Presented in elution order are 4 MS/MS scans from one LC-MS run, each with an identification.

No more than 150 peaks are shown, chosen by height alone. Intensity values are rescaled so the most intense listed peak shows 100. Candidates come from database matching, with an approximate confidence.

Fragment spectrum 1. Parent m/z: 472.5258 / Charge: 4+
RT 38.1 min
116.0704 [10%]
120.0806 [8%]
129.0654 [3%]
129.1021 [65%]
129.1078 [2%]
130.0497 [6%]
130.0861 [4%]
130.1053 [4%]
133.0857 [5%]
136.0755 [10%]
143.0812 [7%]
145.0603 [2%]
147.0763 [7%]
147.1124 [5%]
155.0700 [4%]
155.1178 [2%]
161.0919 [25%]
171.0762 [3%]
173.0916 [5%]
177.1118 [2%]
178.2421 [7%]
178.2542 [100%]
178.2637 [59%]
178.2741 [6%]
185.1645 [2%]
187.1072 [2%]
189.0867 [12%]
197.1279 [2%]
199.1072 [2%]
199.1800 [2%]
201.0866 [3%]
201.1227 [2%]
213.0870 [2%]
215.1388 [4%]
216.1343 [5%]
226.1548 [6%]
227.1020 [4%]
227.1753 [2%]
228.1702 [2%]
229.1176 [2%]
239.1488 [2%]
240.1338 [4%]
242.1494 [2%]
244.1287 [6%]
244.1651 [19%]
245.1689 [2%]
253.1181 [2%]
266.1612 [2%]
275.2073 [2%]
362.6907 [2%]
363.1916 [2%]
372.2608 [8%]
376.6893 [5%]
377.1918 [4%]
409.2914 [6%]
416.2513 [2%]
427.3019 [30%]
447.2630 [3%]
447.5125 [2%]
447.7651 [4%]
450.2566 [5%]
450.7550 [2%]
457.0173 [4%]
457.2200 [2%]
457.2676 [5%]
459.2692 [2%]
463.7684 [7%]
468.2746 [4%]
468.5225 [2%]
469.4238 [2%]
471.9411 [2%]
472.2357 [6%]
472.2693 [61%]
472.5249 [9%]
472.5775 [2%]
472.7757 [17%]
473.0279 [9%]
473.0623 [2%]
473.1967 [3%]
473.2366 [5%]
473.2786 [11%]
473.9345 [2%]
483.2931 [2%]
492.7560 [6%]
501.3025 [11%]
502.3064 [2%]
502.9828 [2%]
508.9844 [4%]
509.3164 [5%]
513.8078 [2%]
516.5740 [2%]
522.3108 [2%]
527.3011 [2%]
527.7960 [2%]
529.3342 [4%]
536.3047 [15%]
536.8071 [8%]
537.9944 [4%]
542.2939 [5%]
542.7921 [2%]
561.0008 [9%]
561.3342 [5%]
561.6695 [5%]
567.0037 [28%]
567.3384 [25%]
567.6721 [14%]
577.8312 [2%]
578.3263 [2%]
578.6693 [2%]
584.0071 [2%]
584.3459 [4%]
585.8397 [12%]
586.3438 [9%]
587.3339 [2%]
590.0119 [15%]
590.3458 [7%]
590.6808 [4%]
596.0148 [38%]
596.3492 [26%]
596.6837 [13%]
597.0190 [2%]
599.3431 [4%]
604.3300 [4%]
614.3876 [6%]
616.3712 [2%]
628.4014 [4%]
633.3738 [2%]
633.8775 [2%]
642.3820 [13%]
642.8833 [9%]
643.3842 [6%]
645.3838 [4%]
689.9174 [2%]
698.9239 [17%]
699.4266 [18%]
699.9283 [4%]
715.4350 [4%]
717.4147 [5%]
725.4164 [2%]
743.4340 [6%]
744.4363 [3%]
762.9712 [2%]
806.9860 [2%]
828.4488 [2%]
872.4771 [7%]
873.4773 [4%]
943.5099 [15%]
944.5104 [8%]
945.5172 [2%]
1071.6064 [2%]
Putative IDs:
- TSSSKLLVKAEELEKPK, 0.99
Calculated mass: 1886.0724 Da; Mass error: +0.9 ppm; Matched intensity: 49%; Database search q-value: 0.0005
Ion assignments: {"129.1021": "y1-H2O", "130.0861": "y1-NH3", "147.1124": "y1", "161.0919": "a2", "171.0762": "b2-H2O", "189.0867": "b2", "226.1548": "y2-H2O", "242.1494": "y4-H2O²⁺", "244.1651": "y2", "245.1689": "y2 iso1", "372.2608": "y3", "416.2513": "int SSKL", "447.2630": "y16⁴⁺", "447.5125": "y16⁴⁺ iso1", "447.7651": "y16⁴⁺ iso2", "472.5249": "parent⁴⁺", "472.7757": "parent⁴⁺ iso1", "473.0279": "parent⁴⁺ iso2", "483.2931": "y4-H2O", "501.3025": "y4", "502.3064": "y4 iso1", "508.9844": "y13³⁺", "509.3164": "y13³⁺ iso1", "527.3011": "y9-H2O²⁺", "527.7960": "y9-NH3²⁺", "536.3047": "y9²⁺", "536.8071": "y9²⁺ iso1", "537.9944": "y14³⁺", "567.0037": "y15³⁺", "567.3384": "y15³⁺ iso1", "567.6721": "y15³⁺ iso2", "585.8397": "y10²⁺", "586.3438": "y10²⁺ iso1", "596.0148": "y16³⁺", "596.3492": "y16³⁺ iso1", "596.6837": "y16³⁺ iso2", "597.0190": "y16³⁺ iso3", "604.3300": "b6", "614.3876": "y5", "633.3738": "y11-H2O²⁺", "633.8775": "y11-H2O²⁺ iso1", "642.3820": "y11²⁺", "642.8833": "y11²⁺ iso1", "643.3842": "y11²⁺ iso2", "689.9174": "y12-H2O²⁺", "698.9239": "y12²⁺", "699.4266": "y12²⁺ iso1", "699.9283": "y12²⁺ iso2", "717.4147": "b7", "725.4164": "y6-H2O", "743.4340": "y6", "744.4363": "y6 iso1", "762.9712": "y13²⁺", "872.4771": "y7", "873.4773": "y7 iso1", "943.5099": "y8", "944.5104": "y8 iso1", "945.5172": "y8 iso2", "1071.6064": "y9"}

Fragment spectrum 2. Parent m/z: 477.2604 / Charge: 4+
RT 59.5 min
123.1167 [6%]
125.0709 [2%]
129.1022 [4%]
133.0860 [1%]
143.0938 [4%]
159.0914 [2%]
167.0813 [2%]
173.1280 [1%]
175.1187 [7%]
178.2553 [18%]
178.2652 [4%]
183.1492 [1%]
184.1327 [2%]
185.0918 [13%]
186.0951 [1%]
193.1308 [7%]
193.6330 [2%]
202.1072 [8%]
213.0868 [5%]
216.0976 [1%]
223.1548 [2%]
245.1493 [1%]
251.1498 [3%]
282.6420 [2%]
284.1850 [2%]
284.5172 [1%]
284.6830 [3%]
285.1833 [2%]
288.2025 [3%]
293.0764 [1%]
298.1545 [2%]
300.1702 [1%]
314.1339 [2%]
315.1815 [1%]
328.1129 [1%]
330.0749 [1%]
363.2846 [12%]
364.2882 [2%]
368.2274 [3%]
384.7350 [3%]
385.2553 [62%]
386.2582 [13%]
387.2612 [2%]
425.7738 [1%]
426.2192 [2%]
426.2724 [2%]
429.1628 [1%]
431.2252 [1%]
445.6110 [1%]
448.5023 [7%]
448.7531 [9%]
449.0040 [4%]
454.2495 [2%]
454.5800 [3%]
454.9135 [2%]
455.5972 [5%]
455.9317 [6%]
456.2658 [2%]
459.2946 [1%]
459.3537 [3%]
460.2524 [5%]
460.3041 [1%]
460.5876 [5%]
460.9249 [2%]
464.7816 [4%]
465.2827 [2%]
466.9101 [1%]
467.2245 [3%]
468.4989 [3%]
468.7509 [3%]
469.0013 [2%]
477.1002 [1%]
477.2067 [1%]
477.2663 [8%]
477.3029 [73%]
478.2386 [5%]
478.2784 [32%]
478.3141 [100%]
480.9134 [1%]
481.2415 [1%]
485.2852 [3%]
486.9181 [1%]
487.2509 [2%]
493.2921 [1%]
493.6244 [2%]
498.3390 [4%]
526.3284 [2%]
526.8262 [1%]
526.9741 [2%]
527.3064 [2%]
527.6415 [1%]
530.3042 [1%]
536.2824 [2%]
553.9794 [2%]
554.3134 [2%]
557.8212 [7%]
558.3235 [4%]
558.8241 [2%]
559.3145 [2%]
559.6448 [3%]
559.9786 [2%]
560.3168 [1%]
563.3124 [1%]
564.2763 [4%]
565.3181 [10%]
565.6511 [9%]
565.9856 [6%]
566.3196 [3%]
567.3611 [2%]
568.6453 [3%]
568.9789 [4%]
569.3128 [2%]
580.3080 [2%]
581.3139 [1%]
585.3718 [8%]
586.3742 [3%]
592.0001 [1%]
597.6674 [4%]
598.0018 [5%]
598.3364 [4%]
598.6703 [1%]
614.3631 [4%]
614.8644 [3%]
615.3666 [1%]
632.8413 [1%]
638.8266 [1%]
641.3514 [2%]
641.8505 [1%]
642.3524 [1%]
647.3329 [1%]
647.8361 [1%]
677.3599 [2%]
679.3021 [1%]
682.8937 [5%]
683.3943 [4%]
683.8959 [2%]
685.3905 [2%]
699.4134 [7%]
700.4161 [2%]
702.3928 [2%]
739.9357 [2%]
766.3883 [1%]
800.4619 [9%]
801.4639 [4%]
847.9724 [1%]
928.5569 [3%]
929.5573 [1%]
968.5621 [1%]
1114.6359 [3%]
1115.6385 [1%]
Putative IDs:
- DPDTLHIWKTNSLPLR, 0.99
Calculated mass: 1905.0108 Da; Mass error: +0.9 ppm; Matched intensity: 44%; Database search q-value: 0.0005
Ion assignments: {"159.0914": "imm W", "175.1187": "y1", "185.0918": "a2", "186.0951": "a2 iso1", "193.1308": "y3²⁺", "193.6330": "y3²⁺ iso1", "213.0868": "b2", "216.0976": "int TN", "223.1548": "int LH-CO", "251.1498": "int LH", "284.1850": "y5-H2O²⁺", "288.2025": "y2", "300.1702": "int IW", "314.1339": "int PDT", "315.1815": "int WK", "328.1129": "b3", "368.2274": "y3-NH3", "385.2553": "y3", "386.2582": "y3 iso1", "387.2612": "y3 iso2", "429.1628": "b4", "431.2252": "int KTNS", "448.5023": "y15⁴⁺", "448.7531": "y15⁴⁺ iso1", "449.0040": "y15⁴⁺ iso2", "455.5972": "y11³⁺", "455.9317": "y11³⁺ iso1", "456.2658": "y11³⁺ iso2", "464.7816": "y8²⁺", "465.2827": "int TLHI", "467.2245": "int DTLH", "493.2921": "y12³⁺", "493.6244": "y12³⁺ iso1", "498.3390": "y4", "526.9741": "y13³⁺", "527.3064": "y13³⁺ iso1", "527.6415": "y13³⁺ iso2", "557.8212": "y9²⁺", "558.3235": "y9²⁺ iso1", "558.8241": "y9²⁺ iso2", "564.2763": "int PDTLH", "565.3181": "y14³⁺", "565.6511": "y14³⁺ iso1", "565.9856": "y14³⁺ iso2", "566.3196": "y14³⁺ iso3", "567.3611": "y5-H2O", "585.3718": "y5", "586.3742": "y5 iso1", "597.6674": "y15³⁺", "598.0018": "y15³⁺ iso1", "598.3364": "y15³⁺ iso2", "598.6703": "y15³⁺ iso3", "614.3631": "y10²⁺", "614.8644": "y10²⁺ iso1", "615.3666": "y10²⁺ iso2", "677.3599": "int PDTLHI", "679.3021": "b6", "682.8937": "y11²⁺", "683.3943": "y11²⁺ iso1", "683.8959": "y11²⁺ iso2", "699.4134": "y6", "700.4161": "y6 iso1", "800.4619": "y7", "801.4639": "y7 iso1", "928.5569": "y8", "929.5573": "y8 iso1", "1114.6359": "y9", "1115.6385": "y9 iso1"}

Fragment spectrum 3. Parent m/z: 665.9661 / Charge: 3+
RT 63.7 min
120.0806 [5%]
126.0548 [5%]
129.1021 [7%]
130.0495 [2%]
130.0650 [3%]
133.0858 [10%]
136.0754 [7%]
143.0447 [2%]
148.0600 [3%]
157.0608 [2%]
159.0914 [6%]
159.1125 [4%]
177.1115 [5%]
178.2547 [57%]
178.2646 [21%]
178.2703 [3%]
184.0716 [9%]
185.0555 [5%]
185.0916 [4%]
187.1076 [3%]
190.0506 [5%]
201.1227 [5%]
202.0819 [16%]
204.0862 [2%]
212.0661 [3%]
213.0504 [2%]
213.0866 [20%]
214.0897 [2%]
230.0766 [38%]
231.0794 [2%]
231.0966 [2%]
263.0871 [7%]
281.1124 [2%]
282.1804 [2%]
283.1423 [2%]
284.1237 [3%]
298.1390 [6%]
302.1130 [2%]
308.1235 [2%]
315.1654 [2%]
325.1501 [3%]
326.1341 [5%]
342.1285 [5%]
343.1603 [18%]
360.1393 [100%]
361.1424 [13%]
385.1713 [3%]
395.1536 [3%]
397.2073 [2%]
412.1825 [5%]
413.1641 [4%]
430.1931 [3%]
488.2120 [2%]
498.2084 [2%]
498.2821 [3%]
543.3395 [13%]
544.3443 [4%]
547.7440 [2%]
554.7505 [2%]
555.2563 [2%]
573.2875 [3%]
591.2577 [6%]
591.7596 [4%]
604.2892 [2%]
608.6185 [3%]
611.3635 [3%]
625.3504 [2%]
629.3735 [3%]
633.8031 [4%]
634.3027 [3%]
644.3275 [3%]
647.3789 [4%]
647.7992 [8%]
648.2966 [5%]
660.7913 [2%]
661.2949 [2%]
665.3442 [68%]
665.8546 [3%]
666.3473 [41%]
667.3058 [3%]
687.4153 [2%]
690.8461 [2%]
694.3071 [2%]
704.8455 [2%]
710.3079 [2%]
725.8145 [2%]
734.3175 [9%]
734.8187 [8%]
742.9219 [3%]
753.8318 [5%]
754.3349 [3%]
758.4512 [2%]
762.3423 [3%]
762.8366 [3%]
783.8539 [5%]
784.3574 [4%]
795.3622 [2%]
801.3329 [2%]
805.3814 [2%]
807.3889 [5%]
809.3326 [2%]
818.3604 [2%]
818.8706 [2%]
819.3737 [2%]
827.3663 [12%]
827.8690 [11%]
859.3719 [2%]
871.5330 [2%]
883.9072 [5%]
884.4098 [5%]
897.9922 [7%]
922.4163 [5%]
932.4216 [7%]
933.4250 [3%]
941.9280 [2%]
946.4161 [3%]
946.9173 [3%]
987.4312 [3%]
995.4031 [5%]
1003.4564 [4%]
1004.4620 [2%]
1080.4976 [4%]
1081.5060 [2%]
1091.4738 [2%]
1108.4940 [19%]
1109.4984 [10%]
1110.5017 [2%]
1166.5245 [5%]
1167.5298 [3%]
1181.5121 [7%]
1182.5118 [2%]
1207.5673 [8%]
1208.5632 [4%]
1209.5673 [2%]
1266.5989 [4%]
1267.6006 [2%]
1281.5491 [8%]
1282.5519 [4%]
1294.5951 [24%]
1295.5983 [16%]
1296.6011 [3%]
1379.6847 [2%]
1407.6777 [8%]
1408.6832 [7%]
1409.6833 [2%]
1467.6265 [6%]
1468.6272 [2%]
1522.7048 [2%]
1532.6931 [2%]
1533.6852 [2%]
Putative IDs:
- NDLSVWDYAHQHGIPDE, 0.99
Calculated mass: 1994.8759 Da; Mass error: +0.3 ppm; Matched intensity: 41%; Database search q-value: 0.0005
Ion assignments: {"130.0495": "y1-H2O", "136.0754": "imm Y", "148.0600": "y1", "159.0914": "imm W", "159.1125": "int SV-CO", "185.0916": "int PD-CO", "187.1076": "int SV", "201.1227": "int LS", "202.0819": "a2", "212.0661": "b2-H2O", "213.0504": "b2-NH3", "213.0866": "int PD", "214.0897": "int PD iso1", "230.0766": "b2", "231.0794": "b2 iso1", "263.0871": "y2", "302.1130": "int WD", "315.1654": "a3", "325.1501": "b3-H2O", "326.1341": "b3-NH3", "342.1285": "y3-H2O", "343.1603": "b3", "360.1393": "y3", "361.1424": "y3 iso1", "412.1825": "b4-H2O", "413.1641": "b4-NH3", "430.1931": "b4", "488.2120": "int SVWD", "734.3175": "y12²⁺", "734.8187": "y12²⁺ iso1", "762.3423": "b13²⁺", "783.8539": "y13²⁺", "784.3574": "y13²⁺ iso1", "795.3622": "y7", "818.3604": "y14-H2O²⁺", "827.3663": "y14²⁺", "827.8690": "y14²⁺ iso1", "883.9072": "y15²⁺", "884.4098": "y15²⁺ iso1", "932.4216": "y8", "933.4250": "y8 iso1", "1003.4564": "y9", "1004.4620": "y9 iso1", "1166.5245": "y10", "1167.5298": "y10 iso1", "1281.5491": "y11", "1282.5519": "y11 iso1", "1467.6265": "y12", "1468.6272": "y12 iso1"}

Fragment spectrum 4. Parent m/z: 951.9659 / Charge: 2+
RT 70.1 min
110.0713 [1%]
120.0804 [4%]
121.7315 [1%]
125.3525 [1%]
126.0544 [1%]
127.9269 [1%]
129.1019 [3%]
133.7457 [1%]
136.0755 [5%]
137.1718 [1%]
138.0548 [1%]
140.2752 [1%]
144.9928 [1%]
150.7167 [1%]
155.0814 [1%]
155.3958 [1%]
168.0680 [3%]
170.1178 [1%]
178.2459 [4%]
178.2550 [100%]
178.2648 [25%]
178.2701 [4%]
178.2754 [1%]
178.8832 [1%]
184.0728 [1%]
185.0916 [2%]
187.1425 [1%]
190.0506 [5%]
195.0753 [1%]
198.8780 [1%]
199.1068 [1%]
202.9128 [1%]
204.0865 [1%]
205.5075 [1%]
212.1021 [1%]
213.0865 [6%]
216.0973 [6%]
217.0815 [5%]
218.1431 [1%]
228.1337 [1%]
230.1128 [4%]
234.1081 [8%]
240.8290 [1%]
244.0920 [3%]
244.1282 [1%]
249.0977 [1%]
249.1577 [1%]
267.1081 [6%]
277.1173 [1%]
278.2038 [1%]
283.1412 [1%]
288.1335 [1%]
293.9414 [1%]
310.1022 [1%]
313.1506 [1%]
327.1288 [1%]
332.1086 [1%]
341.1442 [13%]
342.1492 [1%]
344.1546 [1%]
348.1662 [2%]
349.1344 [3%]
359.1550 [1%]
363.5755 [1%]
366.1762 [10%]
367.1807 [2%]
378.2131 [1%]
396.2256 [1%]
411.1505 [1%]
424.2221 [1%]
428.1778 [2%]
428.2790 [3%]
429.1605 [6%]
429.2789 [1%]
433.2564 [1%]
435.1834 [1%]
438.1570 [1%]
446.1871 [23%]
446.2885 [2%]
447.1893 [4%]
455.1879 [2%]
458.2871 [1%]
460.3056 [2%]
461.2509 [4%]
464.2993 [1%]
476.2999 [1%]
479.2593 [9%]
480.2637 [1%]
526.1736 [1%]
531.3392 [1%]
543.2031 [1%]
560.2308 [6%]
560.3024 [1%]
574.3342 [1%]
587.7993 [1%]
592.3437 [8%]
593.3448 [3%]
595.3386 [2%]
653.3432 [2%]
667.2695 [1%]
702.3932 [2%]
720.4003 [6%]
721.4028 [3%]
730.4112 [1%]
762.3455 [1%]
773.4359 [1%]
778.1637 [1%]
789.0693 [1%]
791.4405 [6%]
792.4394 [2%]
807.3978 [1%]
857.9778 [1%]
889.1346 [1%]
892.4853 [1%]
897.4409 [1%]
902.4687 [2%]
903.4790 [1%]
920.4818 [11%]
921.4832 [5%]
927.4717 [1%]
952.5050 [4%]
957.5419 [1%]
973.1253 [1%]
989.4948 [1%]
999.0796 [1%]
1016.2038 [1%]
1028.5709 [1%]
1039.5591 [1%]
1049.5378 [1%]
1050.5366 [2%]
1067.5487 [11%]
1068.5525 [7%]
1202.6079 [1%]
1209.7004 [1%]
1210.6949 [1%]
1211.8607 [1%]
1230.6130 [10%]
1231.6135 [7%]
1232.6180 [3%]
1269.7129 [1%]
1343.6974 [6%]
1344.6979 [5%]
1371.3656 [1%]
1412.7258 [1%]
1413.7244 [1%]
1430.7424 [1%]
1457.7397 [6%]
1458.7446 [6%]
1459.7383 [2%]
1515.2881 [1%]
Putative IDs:
- EHVIIQAEFYLNPDQS, 0.99
Calculated mass: 1901.9159 Da; Mass error: +0.7 ppm; Matched intensity: 54%; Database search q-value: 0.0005
Ion assignments: {"110.0713": "imm H", "120.0804": "imm F", "136.0755": "imm Y", "185.0916": "int PD-CO", "212.1021": "int NP", "213.0865": "int PD", "216.0973": "y2-H2O", "217.0815": "y2-NH3", "228.1337": "int LN", "234.1081": "y2", "244.0920": "int DQ", "249.0977": "b2-H2O", "267.1081": "b2", "277.1173": "int EF", "327.1288": "int NPD", "332.1086": "y3-NH3", "341.1442": "int PDQ", "342.1492": "int PDQ iso1", "348.1662": "b3-H2O", "349.1344": "y3", "366.1762": "b3", "367.1807": "b3 iso1", "424.2221": "int FYL", "428.1778": "y4-H2O", "429.1605": "y4-NH3", "446.1871": "y4", "447.1893": "y4 iso1", "455.1879": "int NPDQ", "461.2509": "b4-H2O", "479.2593": "b4", "480.2637": "b4 iso1", "543.2031": "y5-NH3", "560.2308": "y5", "574.3342": "b5-H2O", "592.3437": "b5", "593.3448": "b5 iso1", "702.3932": "b6-H2O", "720.4003": "b6", "721.4028": "b6 iso1", "773.4359": "b7-H2O", "791.4405": "b7", "792.4394": "b7 iso1", "892.4853": "a8", "902.4687": "b8-H2O", "903.4790": "b8-H2O iso1", "920.4818": "b8", "921.4832": "b8 iso1", "1039.5591": "a9", "1049.5378": "b9-H2O", "1067.5487": "b9", "1068.5525": "b9 iso1", "1230.6130": "b10", "1231.6135": "b10 iso1", "1232.6180": "b10 iso2", "1343.6974": "b11", "1344.6979": "b11 iso1", "1457.7397": "b12", "1458.7446": "b12 iso1", "1459.7383": "b12 iso2"}

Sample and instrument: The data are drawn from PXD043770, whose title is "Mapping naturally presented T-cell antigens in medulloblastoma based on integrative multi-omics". Organism(s): Homo sapiens. Recorded for this sample: material: brain tumor tissue; clinical group: medulloblastoma; extract: HLA class II immunoprecipitation (Tü39 and L243). The spectra come from peptides that were not subjected to protease digestion. Instrument: Orbitrap Fusion Lumos (fragmentation by HCD).